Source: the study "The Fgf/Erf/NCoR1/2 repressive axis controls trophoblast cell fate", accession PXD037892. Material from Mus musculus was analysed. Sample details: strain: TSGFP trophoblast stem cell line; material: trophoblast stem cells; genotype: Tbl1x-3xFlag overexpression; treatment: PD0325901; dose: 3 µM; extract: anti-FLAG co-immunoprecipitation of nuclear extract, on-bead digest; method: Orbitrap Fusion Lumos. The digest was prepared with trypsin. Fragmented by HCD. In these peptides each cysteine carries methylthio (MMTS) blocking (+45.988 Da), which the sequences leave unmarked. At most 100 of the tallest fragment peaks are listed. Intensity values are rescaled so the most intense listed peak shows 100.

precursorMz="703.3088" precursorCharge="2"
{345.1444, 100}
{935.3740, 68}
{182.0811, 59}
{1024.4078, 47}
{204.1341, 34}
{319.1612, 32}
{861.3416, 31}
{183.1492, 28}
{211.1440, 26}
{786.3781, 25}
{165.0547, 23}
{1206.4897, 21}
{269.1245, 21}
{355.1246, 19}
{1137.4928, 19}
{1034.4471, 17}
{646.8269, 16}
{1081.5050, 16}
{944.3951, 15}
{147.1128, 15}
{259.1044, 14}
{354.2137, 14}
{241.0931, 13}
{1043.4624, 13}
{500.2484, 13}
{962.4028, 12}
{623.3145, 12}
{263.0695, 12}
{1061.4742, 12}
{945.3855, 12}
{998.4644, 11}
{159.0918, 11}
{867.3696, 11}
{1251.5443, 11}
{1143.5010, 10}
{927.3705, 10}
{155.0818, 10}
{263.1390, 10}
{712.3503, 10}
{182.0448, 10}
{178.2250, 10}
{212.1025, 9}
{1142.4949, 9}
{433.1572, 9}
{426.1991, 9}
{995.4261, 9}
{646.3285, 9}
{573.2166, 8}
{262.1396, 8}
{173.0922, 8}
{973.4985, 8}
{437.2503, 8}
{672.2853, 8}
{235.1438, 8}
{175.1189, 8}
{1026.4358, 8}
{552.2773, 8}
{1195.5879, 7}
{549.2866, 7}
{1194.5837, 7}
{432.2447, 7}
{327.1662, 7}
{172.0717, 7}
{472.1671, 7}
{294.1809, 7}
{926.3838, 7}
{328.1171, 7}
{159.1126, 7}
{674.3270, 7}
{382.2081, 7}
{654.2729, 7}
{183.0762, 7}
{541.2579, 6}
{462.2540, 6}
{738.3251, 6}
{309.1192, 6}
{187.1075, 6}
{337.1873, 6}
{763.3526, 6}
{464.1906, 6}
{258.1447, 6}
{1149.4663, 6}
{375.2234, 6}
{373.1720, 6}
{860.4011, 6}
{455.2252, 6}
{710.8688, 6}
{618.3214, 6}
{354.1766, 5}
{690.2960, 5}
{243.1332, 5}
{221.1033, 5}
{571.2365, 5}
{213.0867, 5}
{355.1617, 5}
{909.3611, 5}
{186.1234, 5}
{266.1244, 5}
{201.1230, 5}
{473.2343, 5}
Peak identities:
mz,ion
1024.4078,y8
861.3416,y7
269.1245,b3
1137.4928,y9
147.1128,y1
354.2137,a4
1251.5443,y10
155.0818,b2
712.3503,y6
262.1396,y2
549.2866,y5
382.2081,b4
462.2540,y4
375.2234,y3
Suggested sequence: GPNLYCYSSIDK (confidence 0.99)
Bond coverage: 10 of 11; Organism: Mus musculus; Precursor neutral mass: 1404.603 Da